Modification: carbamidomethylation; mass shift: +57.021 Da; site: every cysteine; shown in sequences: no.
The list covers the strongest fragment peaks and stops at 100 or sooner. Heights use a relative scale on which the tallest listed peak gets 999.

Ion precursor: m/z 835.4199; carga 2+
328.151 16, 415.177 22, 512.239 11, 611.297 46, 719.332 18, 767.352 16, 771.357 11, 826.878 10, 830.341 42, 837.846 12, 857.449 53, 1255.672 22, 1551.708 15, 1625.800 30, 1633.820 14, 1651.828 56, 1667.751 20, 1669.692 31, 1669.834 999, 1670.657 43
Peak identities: b3 328.151 | b4 415.177 | b5 512.239 | b6 611.297 | y8 857.449 | y12 1255.672 | precursor 1669.834
Likeliest peptide: PETSPVTTPEQVAASR, 90%
PTMs: none; Calculated mass: 1668.8319 Da; Explained intensity: 79%; Protein match: ATPase associated with various cellular activities AAA_3 (Amuc_1781, B2UMP3); Cleavage: one end was not made by the enzyme

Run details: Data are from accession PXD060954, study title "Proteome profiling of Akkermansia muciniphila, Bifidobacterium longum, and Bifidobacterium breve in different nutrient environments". Sample source (organism): Akkermansia muciniphila ATCC BAA-835. Sample conditions: strain: ATCC BAA-835; treatment: monoculture; medium: BHI base medium; material: cell pellet; time: 24 h. The enzyme used for digestion was trypsin. The measurements were made on timsTOF Pro.